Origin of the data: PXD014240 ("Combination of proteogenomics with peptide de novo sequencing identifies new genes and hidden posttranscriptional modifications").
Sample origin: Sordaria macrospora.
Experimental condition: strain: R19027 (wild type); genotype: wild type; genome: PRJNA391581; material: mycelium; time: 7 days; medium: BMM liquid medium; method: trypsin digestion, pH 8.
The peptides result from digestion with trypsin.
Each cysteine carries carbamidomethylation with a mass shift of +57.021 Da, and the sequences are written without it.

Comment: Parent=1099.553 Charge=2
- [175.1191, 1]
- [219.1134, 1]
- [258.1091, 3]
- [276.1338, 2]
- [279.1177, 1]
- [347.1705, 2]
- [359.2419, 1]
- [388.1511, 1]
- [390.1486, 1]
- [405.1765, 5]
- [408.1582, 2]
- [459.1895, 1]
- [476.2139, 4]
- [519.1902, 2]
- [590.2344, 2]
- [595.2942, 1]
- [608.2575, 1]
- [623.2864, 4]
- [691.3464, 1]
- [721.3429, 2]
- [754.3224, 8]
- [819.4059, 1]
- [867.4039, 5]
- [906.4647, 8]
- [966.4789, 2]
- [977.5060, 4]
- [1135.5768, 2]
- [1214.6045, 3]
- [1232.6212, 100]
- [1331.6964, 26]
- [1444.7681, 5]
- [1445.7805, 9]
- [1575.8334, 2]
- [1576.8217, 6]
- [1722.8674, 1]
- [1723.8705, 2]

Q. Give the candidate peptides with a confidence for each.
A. AFQEFMIVPSAAPSFSEALR (99%)

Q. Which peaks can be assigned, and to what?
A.
- 175.1191: y(1)
- 219.1134: b(2)
- 258.1091: int(QE)
- 276.1338: int(FQ)
- 279.1177: int(FM)
- 347.1705: b(3)
- 359.2419: y(3)
- 390.1486: int(EFM-H2O)
- 405.1765: int(FQE)
- 408.1582: int(EFM)
- 459.1895: b(4)-NH3
- 476.2139: b(4)
- 623.2864: b(5)
- 754.3224: b(6)
- 867.4039: b(7)
- 906.4647: y(8)
- 966.4789: b(8)
- 977.5060: y(9)
- 1135.5768: y(11)
- 1214.6045: y(12)-H2O
- 1232.6212: y(12)
- 1331.6964: y(13)
- 1444.7681: y(14)
- 1575.8334: y(15)
- 1722.8674: y(16)
- 1723.8705: y(16) iso1

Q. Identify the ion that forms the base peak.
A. m/z 1232.6212 is y(12): the last 12 residues (PSAAPSFSEALR), charge 1+.

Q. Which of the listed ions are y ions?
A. y1, y3, y8, y9, y11, y12, y13, y14, y15 and y16.

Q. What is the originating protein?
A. Enolase (SMACR_00379, A0A8S8ZQ61), residues 165 to 184.